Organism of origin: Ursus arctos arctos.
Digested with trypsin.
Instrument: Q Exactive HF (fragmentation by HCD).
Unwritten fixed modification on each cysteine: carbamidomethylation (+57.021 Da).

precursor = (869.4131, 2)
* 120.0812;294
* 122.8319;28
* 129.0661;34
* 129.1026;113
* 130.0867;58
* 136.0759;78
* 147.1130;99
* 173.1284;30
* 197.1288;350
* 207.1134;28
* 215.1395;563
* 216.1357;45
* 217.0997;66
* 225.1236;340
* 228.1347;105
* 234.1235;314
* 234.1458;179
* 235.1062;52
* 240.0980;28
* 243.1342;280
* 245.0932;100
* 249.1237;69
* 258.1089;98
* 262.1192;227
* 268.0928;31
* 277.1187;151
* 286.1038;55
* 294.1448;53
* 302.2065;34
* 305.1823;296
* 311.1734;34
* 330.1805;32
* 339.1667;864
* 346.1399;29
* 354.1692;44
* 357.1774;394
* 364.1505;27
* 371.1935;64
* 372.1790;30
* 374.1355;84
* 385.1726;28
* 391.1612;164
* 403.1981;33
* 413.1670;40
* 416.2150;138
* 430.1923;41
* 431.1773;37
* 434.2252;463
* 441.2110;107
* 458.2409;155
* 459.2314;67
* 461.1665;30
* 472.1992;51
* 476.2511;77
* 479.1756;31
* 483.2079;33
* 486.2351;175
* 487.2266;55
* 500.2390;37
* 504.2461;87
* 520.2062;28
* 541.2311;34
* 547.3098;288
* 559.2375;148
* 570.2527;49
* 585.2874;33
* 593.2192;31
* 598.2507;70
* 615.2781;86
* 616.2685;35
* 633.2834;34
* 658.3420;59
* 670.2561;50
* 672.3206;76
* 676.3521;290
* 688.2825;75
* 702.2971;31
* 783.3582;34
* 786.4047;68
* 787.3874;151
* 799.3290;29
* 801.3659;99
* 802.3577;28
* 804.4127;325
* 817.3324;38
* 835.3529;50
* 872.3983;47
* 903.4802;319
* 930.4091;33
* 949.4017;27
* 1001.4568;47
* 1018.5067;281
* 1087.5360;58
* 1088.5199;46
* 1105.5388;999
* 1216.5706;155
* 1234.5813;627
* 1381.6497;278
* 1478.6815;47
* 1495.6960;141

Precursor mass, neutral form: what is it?
1736.812 Da, where the mass equals 2 times (m/z − 1.00728).

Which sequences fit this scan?
ELNFESDVQEIEASK - 0.99

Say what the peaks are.
y1 = 147.1130, y2 = 234.1458, y3 = 305.1823, y4 = 434.2252, y5 = 547.3098, y6 = 676.3521, y7 = 804.4127, y8 = 903.4802, y9 = 1018.5067, y10 = 1105.5388, y11 = 1234.5813, y12 = 1381.6497, y13 = 1495.6960, b2 = 243.1342, b3 = 357.1774, b4 = 504.2461, b5 = 633.2834, b7 = 835.3529, y1-H2O = 129.1026, y1-NH3 = 130.0867, y2-H2O = 216.1357, y4-H2O = 416.2150, y6-H2O = 658.3420, y7-H2O = 786.4047, y7-NH3 = 787.3874, y10-H2O = 1087.5360, y10-NH3 = 1088.5199, y11-H2O = 1216.5706, b2-H2O = 225.1236, b3-H2O = 339.1667, b4-H2O = 486.2351, b5-H2O = 615.2781, b5-NH3 = 616.2685, b7-H2O = 817.3324, a2 = 215.1395, a4 = 476.2511, LN internal = 228.1347, NF-CO internal = 234.1235, QE-H2O internal = 240.0980, FE-CO internal = 249.1237, QE internal = 258.1089, NF internal = 262.1192, FE internal = 277.1187, FES-H2O internal = 346.1399, EIE-H2O internal = 354.1692, FES internal = 364.1505, QEI internal = 371.1935, EIE internal = 372.1790, NFE internal = 391.1612, SDVQ internal = 430.1923, ESDV internal = 431.1773, FESD internal = 479.1756, QEIE internal = 500.2390, F immonium = 120.0812

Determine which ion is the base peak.
The ion at m/z 1105.5388 is y10, corresponding to the last 10 residues (SDVQEIEASK), charge 1+.

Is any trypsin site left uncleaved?
No site was missed.

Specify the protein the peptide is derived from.
Plasminogen (PLG, A0A452QNT0, Ursus americanus), residues 644 to 658; number of other genes with the same peptide: 1.

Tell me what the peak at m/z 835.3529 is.
Assignment for m/z 835.3529: b7, i.e. the first 7 residues (ELNFESD), charge 1+.